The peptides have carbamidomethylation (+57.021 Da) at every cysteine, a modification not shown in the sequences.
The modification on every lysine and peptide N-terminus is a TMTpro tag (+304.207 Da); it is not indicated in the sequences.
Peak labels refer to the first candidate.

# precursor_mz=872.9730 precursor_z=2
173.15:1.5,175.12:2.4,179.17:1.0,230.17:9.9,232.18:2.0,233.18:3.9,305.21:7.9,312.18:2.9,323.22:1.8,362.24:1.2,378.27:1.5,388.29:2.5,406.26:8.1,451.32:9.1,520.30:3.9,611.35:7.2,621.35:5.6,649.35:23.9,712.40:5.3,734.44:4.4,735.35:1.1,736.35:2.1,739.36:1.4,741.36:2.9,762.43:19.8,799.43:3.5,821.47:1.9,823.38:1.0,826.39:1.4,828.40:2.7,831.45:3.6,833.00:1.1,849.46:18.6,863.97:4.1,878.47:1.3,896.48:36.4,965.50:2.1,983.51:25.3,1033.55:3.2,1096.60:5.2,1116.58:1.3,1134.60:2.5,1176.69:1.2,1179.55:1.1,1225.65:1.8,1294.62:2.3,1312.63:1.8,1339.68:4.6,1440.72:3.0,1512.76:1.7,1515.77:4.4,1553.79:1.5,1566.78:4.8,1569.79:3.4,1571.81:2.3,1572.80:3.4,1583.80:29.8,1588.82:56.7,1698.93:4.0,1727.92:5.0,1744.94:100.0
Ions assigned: y1 = 451.32; y2 = 611.35; y3 = 712.40; y4 = 799.43; y5 = 896.48; y6 = 983.51; y7 = 1096.60; y8 = 1225.65; y9 = 1339.68; b1 = 406.26; b2 = 520.30; b3 = 649.35; b4 = 762.43; b5 = 849.46; b7 = 1033.55; b8 = 1134.60; b9 = 1294.62; y5-H2O = 878.47; y6-H2O = 965.50; b5-H2O = 831.45; b8-H2O = 1116.58; a1 = 378.27; a3 = 621.35; a4 = 734.44; a5 = 821.47; precursor-H2O 2+ = 863.97; precursor = 1744.94; tag ion = 305.21
Best hit: TNEISPSTCK [very strong]
Chemical formula: C61[13C]14H127N15[15N]4O25S
Calculated monoisotopic mass: 1743.9322 Da
Explained intensity: 65%
Bond coverage: 9 of 9
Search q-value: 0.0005
Protein: 5'-3' exoribonuclease 1 (XRN1, A0A9F2WEV4)
Location: 1441-1450
Species: Python bivittatus
Residues whose order the peaks leave open: none

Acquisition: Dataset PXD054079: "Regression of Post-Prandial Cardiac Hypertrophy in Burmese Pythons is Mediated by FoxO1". Species: Python bivittatus. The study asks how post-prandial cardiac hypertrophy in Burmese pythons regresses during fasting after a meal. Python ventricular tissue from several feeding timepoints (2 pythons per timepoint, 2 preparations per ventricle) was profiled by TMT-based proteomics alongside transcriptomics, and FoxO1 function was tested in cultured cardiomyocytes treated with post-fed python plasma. Sample conditions: material: heart ventricle tissue; mixed: pooled feeding timepoints (TMT multiplex). Proteins were cut into peptides with trypsin. Acquisition was done on Q Exactive HF-X. Note that fragments of known charge are reported as if singly charged.